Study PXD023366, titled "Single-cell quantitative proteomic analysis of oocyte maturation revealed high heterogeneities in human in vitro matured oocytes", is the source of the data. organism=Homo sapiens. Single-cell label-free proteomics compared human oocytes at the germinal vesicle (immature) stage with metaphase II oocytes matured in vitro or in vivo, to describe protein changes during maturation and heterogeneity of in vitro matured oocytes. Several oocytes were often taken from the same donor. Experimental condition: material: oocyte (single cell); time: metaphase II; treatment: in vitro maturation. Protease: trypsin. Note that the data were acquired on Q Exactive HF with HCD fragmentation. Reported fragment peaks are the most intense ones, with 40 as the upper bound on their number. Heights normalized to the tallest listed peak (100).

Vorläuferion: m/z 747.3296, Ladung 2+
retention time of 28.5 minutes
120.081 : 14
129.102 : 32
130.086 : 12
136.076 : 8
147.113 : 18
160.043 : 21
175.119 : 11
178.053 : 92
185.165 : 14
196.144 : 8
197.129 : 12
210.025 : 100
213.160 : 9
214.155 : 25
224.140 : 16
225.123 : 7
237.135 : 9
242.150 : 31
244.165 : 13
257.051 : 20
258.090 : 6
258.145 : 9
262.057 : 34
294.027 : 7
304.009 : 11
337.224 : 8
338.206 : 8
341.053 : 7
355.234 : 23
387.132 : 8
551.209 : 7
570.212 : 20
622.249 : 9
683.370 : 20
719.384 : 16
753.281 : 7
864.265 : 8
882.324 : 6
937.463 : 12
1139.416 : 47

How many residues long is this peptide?
Its length is 12 residues.

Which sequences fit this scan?
QLLPC[Carbamidomethyl]EMAC[Carbamidomethyl]N[Deamidated]EK
Match probability: 0.99

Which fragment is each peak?
y1	147.11
y4	551.21
y5	622.25
y9	1139.42
y9++	570.21
b2	242.15
b3	355.23
y1-H2O	129.10
y1-NH3	130.09
y2-H2O	258.15
b2-H2O	224.14
b2-NH3	225.12
b3-H2O	337.22
b3-NH3	338.21
a2	214.16
PC[Carbamidomethyl]E internal	387.13